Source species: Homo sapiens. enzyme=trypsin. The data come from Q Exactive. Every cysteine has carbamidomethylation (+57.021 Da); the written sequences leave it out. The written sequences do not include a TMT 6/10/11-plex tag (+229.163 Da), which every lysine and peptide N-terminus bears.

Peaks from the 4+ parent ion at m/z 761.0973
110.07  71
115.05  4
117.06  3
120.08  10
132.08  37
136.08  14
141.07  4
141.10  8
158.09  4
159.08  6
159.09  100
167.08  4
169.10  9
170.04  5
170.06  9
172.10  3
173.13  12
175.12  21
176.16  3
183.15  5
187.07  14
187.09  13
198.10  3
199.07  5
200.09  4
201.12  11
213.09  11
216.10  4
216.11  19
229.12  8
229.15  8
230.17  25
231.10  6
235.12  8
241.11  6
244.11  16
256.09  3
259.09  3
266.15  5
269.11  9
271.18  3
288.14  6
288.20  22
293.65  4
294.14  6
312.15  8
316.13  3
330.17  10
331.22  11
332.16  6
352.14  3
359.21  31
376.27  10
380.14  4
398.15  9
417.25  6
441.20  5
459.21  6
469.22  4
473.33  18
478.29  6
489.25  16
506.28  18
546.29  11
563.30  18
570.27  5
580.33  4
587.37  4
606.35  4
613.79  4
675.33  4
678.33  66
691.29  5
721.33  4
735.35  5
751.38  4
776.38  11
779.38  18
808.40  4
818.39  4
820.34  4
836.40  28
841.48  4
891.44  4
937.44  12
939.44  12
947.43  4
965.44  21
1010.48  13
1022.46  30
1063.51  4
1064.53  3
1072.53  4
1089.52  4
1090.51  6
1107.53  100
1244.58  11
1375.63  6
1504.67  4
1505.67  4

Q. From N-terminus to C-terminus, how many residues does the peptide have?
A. 24 residues long.

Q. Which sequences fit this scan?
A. EFGDTGEGWETVEMHPAYTEEELR
Est. probability: 99%

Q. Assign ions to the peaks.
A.
110.07 → immonium H
120.08 → immonium F
136.08 → immonium Y
141.07 → int. TG-H2O
141.10 → int. PA-CO
158.09 → y1-NH3
159.08 → int. TG
159.09 → immonium W
169.10 → int. PA
173.13 → int. TV-CO
175.12 → y1
187.07 → int. GE
201.12 → int. TV
213.09 → int. ET-H2O
216.11 → int. GW-CO
229.12 → int. VE
230.17 → whole tag
231.10 → int. ET
235.12 → int. HP
241.11 → int. MH-CO
244.11 → int. GW
259.09 → int. EE
269.11 → int. MH
271.18 → y2-NH3
288.20 → y2
312.15 → int. ETV-H2O
316.13 → int. WE
330.17 → int. ETV
331.22 → a1
332.16 → int. PAY
359.21 → b1
380.14 → int. EMH-H2O
398.15 → int. EMH
417.25 → y3
459.21 → int. ETVE
469.22 → int. HPAY
478.29 → a2
506.28 → b2
546.29 → y4
563.30 → b3
613.79 → y10-H2O++
675.33 → y5
678.33 → b4
691.29 → int. PAYTEE
751.38 → a5
776.38 → y6
779.38 → b5
808.40 → a6
818.39 → b6-H2O
836.40 → b6
937.44 → a7
939.44 → y7
947.43 → b7-H2O
965.44 → b7
1010.48 → y8
1022.46 → b8
1089.52 → y9-H2O
1090.51 → y9-NH3
1107.53 → y9
1244.58 → y10
1375.63 → y11
1504.67 → y12
1505.67 → y12 iso1

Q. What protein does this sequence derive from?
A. Nucleobindin-1 (NUCB1, Q02818), residues 325 to 348.

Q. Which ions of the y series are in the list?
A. y1, y2, y3, y4, y5, y6, y7, y8, y9, y10, y11 and y12.

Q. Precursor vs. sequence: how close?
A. Calc. m/z 761.0973, error +0.1 ppm.